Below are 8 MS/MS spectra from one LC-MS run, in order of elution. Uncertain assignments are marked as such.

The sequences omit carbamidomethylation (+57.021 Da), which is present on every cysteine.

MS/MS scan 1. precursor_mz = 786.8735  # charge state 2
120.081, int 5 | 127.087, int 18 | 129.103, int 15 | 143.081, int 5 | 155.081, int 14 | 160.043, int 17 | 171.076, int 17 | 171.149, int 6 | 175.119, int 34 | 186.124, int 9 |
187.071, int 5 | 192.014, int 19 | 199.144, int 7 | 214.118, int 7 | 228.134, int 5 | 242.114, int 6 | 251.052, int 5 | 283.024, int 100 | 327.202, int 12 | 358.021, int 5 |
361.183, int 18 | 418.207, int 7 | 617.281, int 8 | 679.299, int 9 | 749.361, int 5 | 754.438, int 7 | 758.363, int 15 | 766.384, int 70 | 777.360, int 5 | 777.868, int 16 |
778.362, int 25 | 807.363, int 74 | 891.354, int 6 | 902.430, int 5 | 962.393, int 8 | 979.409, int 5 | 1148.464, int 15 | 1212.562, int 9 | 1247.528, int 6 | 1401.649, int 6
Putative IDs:
  GPP(ox)GLRGDP(ox)GFEGER: 40%
  something else: 60%
Peak assignments:
imm(F)	120.081
a2+	127.087
int P(ox)G-CO	143.081
b2+	155.081
int P(ox)G	171.076
y1+	175.119
int EG	187.071
y3+	361.183
b8-NH3+	749.361
y14++	758.363
b8+	766.384
parent-H2O++	777.868
parent-NH3++	778.362
y7+	807.363
y9-NH3+	962.393
y9+	979.409
b12+	1212.562
y13-NH3+	1401.649

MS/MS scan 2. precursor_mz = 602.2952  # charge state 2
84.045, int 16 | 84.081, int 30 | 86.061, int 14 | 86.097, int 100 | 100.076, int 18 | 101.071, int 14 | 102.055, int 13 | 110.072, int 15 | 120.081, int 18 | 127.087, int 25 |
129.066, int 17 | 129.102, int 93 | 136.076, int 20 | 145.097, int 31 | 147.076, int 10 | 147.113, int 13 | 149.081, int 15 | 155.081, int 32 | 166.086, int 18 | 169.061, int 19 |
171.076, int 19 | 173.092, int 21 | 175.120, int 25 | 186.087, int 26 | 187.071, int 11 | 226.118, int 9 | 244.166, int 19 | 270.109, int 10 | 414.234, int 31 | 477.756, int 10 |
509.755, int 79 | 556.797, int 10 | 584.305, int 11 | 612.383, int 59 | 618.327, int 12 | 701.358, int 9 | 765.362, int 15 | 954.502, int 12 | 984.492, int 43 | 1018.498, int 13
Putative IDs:
  GQPGVM(ox)GFP(ox)GPK: 65%
  GQP(ox)GVMGFP(ox)GPK: 5%
  something else: 30%
These differ only in where the modification sits.
Peak assignments (best match):
imm(Q-NH3)	84.045
imm(K-NH3)	84.081
imm(Q)	101.071
imm(F)	120.081
y1-H2O+	129.102
y1+	147.113
b2-NH3+	169.061
b2+	186.087
y2+	244.166
y4+	414.234
y10-CH4SO++	477.756
y10++	509.755
y6+	618.327
y7-CH4SO+	701.358
y7+	765.362
y10-CH4SO+	954.502
y10+	1018.498

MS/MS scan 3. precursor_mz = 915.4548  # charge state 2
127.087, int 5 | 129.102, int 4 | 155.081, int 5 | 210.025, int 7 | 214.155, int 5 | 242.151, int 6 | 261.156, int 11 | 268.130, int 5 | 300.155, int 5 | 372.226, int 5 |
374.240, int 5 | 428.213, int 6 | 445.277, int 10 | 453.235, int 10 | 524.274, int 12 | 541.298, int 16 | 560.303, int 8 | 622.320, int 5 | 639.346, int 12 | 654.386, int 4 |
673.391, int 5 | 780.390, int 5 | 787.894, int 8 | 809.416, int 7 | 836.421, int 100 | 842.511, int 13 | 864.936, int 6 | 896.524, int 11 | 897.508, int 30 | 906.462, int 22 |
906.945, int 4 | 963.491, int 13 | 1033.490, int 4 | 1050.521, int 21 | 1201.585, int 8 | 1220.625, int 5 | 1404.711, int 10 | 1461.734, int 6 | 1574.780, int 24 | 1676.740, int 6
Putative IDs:
  TGPP(ox)GPSGISGPP(ox)GPP(ox)GPAGK: 70%
  something else: 30%
Peak assignments:
int GP-CO	127.087
y1-H2O+	129.102
int GP	155.081
int GPP(ox)	268.130
y4+	372.226
y7-NH3+	622.320
y7+	639.346
b9+	780.390
y18++	787.894
y9+	809.416
y19++	836.421
y20++	864.936
y10+	906.462
parent-NH3++	906.945
y11+	963.491
y12-NH3+	1033.490
y12+	1050.521
y14+	1220.625
y16+	1404.711
y17+	1461.734
y18+	1574.780

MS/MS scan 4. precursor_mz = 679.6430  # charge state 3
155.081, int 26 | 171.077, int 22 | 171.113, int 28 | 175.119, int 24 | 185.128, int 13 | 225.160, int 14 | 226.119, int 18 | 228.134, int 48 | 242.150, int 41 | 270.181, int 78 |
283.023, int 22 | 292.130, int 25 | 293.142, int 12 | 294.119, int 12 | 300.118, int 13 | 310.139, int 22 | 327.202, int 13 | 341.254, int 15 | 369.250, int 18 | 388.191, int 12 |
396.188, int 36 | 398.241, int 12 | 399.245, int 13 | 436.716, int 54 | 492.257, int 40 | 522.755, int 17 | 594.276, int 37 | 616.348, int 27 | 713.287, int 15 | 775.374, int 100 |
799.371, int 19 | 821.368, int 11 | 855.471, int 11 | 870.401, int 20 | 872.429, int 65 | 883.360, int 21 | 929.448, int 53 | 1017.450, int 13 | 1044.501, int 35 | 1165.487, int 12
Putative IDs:
  GPP(ox)GAP(ox)GEMGPQGPPGEP(ox)GFR: 30%
  something else: 70%
Peak assignments:
b2+	155.081
int P(ox)G	171.077
y1+	175.119
int PQ	226.119
int P(ox)GE	300.118
y7++	388.191
b5+	396.188
y8++	436.716
y4+	492.257
y7+	775.374
y16++	821.368
y8+	872.429
b10+	883.360
y9+	929.448
b13+	1165.487

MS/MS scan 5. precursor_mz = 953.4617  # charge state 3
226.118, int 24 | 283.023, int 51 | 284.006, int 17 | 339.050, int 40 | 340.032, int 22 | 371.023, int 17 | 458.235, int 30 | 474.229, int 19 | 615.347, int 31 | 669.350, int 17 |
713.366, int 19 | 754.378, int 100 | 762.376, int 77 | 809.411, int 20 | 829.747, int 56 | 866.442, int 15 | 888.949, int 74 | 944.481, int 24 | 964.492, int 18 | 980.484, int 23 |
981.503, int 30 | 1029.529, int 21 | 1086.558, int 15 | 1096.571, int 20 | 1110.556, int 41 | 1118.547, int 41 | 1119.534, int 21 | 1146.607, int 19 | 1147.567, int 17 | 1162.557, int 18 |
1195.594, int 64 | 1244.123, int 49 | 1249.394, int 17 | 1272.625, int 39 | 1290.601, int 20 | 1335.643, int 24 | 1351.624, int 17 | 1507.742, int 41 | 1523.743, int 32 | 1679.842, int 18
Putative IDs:
  GEQGPP(ox)GPP(ox)GFQGLP(ox)GPSGPAGEVGKPGER: 30%
  something else: 70%
Peak assignments:
int GPA	226.118
y4+	458.235
y14++	669.350
y16++	754.378
y10-H2O+	981.503
y11+	1096.571
y23++	1110.556
y25++	1195.594
y26++	1244.123
y27++	1272.625
b14+	1351.624
y16+	1507.742

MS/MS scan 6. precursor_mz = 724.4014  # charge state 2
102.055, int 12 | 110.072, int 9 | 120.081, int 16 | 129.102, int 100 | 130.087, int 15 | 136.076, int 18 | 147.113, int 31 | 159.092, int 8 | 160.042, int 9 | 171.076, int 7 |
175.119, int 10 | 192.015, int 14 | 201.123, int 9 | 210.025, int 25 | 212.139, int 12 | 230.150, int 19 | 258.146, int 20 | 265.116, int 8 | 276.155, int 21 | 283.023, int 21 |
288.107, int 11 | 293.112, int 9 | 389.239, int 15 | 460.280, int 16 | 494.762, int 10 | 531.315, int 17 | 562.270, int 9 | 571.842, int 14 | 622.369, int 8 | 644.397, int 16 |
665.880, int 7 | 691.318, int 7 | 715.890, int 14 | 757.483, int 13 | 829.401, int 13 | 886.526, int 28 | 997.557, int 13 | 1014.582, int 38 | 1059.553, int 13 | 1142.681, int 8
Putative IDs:
  N(deam)STKQEILAALEK as its M+2 isotope: 90%
Mods: deamidation on N1
Peak assignments:
imm(E)	102.055
y1-H2O+	129.102
y1-NH3+	130.087
y1+	147.113
int TK-H2O	212.139
int TK	230.150
y2-H2O+	258.146
y2+	276.155
y3+	389.239
y4+	460.280
y5+	531.315
y10++	571.842
y11++	622.369
y6+	644.397
y12++	665.880
y7+	757.483
y8+	886.526
y9-NH3+	997.557
y9+	1014.582
y10+	1142.681

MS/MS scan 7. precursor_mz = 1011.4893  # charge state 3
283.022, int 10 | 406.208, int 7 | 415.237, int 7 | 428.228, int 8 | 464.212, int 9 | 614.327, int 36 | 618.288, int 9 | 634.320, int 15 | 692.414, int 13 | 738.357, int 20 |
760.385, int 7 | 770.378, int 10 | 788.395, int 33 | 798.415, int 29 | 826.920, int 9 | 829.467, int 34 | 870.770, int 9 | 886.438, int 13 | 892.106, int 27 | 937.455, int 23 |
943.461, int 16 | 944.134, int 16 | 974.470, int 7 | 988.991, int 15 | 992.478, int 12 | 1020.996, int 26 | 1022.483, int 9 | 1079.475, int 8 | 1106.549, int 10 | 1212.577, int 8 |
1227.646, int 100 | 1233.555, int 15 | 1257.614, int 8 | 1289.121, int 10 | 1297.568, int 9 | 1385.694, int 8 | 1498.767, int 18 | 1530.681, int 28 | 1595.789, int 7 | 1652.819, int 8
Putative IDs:
  GFPGPPGPDGLP(ox)GSMGPP(ox)GTPSVDHGFLVTR: 35%
  something else: 65%
Peak assignments:
int PGPPG	406.208
y7++	415.237
int PPGPD	464.212
y11++	614.327
y6+	692.414
y15++	798.415
y16++	826.920
y7+	829.467
y29+++	943.461
b11-H2O+	974.470
b11+	992.478
y20++	1020.996
y11+	1227.646
y26++	1289.121
y13+	1385.694
y14+	1498.767
y15+	1595.789
y16+	1652.819

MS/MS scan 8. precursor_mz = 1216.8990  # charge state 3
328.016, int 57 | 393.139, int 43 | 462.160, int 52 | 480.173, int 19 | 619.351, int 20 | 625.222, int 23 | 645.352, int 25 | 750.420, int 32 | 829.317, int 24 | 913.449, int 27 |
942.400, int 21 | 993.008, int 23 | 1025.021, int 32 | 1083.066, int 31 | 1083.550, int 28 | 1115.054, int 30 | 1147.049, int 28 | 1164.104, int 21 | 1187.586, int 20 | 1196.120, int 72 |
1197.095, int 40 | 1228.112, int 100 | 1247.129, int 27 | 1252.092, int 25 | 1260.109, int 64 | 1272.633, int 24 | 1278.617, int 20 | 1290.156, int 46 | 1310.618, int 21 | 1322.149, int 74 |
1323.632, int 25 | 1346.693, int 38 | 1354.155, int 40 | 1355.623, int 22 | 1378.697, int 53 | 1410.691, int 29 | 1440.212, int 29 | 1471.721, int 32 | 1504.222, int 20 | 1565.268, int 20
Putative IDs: unassigned

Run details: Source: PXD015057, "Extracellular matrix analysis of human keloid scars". The material is from Homo sapiens. Sample details: material: dermis (de-epithelialized skin); extract: 0.5 M sodium chloride (loosely bound ECM fraction). Digestion of the proteins employed trypsin. MS instrument: Q Exactive.